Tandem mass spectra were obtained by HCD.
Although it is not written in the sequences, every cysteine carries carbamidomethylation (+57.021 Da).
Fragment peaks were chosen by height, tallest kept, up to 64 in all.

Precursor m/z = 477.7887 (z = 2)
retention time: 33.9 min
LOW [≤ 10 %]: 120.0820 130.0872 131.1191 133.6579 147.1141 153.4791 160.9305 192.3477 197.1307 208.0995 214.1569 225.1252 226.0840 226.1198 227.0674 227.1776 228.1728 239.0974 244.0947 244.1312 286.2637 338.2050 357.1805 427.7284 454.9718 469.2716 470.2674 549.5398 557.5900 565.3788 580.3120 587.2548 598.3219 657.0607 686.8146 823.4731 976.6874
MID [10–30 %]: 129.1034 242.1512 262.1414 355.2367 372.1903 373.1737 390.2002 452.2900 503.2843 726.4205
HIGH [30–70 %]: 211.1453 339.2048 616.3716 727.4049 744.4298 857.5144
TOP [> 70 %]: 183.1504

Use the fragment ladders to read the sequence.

Since the precursor at m/z 477.7887 has charge 2+, its neutral mass is 953.563 Da.

Start at 19.018 (water plus a proton) and follow the y series from the C-terminus:
y1 147.1141: +128.0963 = K
y2 262.1414: +115.0273 = D
y3 390.2002: +128.0588 = Q
y4 503.2843: +113.0841 = L/I
y5 616.3716: +113.0873 = L/I
y6 744.4298: +128.0582 = Q
y7 857.5144: +113.0846 = L/I
Last y ion to whole peptide (MH+): 97.06 = P

b ladder from the N-terminus, baseline proton = 1.007:
b2 211.1453: +210.1380 = a gap, perhaps L/I + P
b3 339.2048: +128.0595 = Q
b4 452.2900: +113.0852 = L/I
b5 565.3788: +113.0888 = L/I
The gap from the last b ion to the whole peptide (MH+, less water) is 371.18, which corresponds to unidentified residues

The peptide PLQLLQDK is the match, with a theoretical mass of 953.555 Da. Caveat: nothing in these steps tells L from I.

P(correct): 0.99
Peaks accounted for: 147.1141: y1 | 262.1414: y2 | 390.2002: y3 | 503.2843: y4 | 616.3716: y5 | 744.4298: y6 | 857.5144: y7 | 211.1453: b2 | 339.2048: b3 | 452.2900: b4 | 565.3788: b5 | 129.1034: y1-H2O | 130.0872: y1-NH3 | 244.1312: y2-H2O | 372.1903: y3-H2O | 373.1737: y3-NH3 | 726.4205: y6-H2O | 727.4049: y6-NH3 | 183.1504: a2 | 469.2716: precursor-NH3 2+ | 214.1569: LQ-CO internal | 227.1776: LL internal | 242.1512: LQ internal | 244.0947: QD internal | 355.2367: LQL internal | 357.1805: LQD internal | 470.2674: LLQD internal